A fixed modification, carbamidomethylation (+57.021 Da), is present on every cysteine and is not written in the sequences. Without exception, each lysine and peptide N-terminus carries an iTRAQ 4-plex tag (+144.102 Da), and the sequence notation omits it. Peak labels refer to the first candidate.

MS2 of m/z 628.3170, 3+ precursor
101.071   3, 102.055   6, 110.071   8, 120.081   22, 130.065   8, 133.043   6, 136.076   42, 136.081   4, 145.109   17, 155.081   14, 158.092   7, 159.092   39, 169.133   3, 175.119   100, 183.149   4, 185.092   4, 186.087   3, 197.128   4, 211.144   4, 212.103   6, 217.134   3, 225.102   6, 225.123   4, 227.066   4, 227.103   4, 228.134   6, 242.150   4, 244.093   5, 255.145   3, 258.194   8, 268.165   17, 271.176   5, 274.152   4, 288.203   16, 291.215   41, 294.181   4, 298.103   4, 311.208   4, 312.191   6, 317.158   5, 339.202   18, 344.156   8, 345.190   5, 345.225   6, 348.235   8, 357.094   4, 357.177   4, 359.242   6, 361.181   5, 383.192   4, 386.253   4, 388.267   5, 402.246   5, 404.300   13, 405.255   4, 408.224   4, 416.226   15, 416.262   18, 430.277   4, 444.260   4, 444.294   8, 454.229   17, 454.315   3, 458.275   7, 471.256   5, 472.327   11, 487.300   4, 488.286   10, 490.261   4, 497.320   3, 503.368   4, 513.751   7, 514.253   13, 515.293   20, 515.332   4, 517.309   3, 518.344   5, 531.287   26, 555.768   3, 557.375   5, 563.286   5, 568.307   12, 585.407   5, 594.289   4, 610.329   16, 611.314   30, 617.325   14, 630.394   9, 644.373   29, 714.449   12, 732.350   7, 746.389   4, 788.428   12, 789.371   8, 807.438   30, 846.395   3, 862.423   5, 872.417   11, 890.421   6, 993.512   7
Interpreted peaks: 175.119 is y1, 288.203 is y2, 416.262 is y3, 531.287 is y4, 644.373 is y5, 807.438 is y6, 993.512 is y7, 258.194 is b1, 359.242 is b2, 488.286 is b3, 617.325 is b4, 732.350 is b5, 789.371 is b6, 890.421 is b7, 158.092 is y1-NH3, 271.176 is y2-NH3, 872.417 is b7-H2O, 862.423 is a7, 242.150 is internal QI, 244.093 is internal DQ, 357.177 is internal LDQ, 101.071 is Imm-Q, 102.055 is Imm-E, 136.076 is Imm-Y, 159.092 is Imm-W, 145.109 is intact tag
Interpretation: LTEEN[Deamidated]GTWYLDQIR [0.99]
Formula: C81[13C]3H127N20[15N]O28
Precursor mass error: +3.3 ppm
Share of listed intensity explained: 44%
Bonds covered: 13 of 13
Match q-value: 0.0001

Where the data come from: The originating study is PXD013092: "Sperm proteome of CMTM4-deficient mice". Species: Mus musculus. Recorded for this sample: material: sperm; itraq mix: Cmtm4 knockout and wild type. Peptides were produced with trypsin as the protease. Spectra from Q Exactive.